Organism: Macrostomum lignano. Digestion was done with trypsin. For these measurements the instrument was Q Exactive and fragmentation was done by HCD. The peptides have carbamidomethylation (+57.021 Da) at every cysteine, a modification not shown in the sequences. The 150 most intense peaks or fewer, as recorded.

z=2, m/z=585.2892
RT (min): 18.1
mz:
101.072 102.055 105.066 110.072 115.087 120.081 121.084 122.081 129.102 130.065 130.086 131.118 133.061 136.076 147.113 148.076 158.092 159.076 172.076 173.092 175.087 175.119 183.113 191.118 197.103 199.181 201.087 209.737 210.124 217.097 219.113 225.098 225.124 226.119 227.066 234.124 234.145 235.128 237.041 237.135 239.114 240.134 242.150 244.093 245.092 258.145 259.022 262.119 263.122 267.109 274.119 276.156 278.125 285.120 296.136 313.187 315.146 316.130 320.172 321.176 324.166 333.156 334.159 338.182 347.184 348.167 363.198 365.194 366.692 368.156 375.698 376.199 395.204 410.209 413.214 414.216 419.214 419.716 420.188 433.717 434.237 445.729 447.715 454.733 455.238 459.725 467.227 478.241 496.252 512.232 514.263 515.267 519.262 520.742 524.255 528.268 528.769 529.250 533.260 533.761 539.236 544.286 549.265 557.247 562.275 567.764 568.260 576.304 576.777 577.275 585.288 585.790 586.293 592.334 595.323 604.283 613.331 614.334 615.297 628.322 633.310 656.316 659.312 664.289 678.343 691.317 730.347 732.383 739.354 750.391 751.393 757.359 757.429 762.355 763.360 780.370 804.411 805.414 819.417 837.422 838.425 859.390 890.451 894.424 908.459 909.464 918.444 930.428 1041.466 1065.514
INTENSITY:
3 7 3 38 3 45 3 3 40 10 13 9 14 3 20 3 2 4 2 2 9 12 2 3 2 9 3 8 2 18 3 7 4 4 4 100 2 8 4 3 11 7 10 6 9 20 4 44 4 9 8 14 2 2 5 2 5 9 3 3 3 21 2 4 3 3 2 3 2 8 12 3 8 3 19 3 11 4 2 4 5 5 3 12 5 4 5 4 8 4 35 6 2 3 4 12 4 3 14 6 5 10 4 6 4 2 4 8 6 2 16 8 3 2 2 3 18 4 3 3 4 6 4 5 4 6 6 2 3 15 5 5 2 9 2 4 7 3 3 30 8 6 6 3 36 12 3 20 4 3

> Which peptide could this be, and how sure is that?
NFASHVTHEK
Confidence: 0.99

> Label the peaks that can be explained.
  234.124 a2
  120.081 imm(F)
  262.119 b2
  129.102 y1-H2O
  110.072 imm(H)
  908.459 y8
  514.263 y4
  837.422 y7
  333.156 b3
  258.145 y2-H2O
  147.113 y1
  413.214 y3
  613.331 y5
  585.288 precursor++
  750.391 y6
  276.156 y2
  130.086 y1-NH3
  454.733 y8++
  375.698 y6++
  528.268 y9++
  909.464 y8 13C
  419.214 y7++
  239.114 int TH
  267.109 int HE
  316.130 b3-NH3
  245.092 b2-NH3
  838.425 y7 13C
  496.252 y4-H2O
  585.790 precursor++ 13C
  395.204 y3-H2O
  368.156 int THE
  235.128 a2 13C
  102.055 imm(E)
  225.098 int SH
  656.316 b6
  576.777 precursor-NH3++
  515.267 y4 13C
  557.247 b5
  890.451 y8-H2O
  296.136 int ASH
  445.729 y8-H2O++
  539.236 b5-H2O
  455.238 y8++ 13C
  315.146 b3-H2O
  751.393 y6 13C
  467.227 int VTHE
  757.359 b7
  159.076 int AS
  263.122 b2 13C
  528.769 y9++ 13C
  512.232 b9++
  338.182 int HVT
  614.334 y5 13C
  419.716 y7++ 13C
  219.113 int FA
  324.166 int SHV
  447.715 b8++
  819.417 y7-H2O
  894.424 b8
  376.199 y6++ 13C
  529.250 a5
  237.135 int HV
  320.172 int HVT-H2O
  414.216 y3 13C
  191.118 int FA-CO
  586.293 precursor++ 13C2
  739.354 b7-H2O
  410.209 y7-H2O++
  121.084 imm(F) 13C
  628.322 a6
  197.103 int SH-CO
  595.323 y5-H2O
  519.262 y9-H2O++
  334.159 b3 13C
  366.692 y6-H2O++
  732.383 y6-H2O
  278.125 int ASH-H2O
  420.188 b4
Further peaks fit a co-eluting peptide: QVHPDTGISSK (2+), giving y2 234.145, y3 321.176, b3 365.194, b5 577.275, y6 592.334, y8 804.411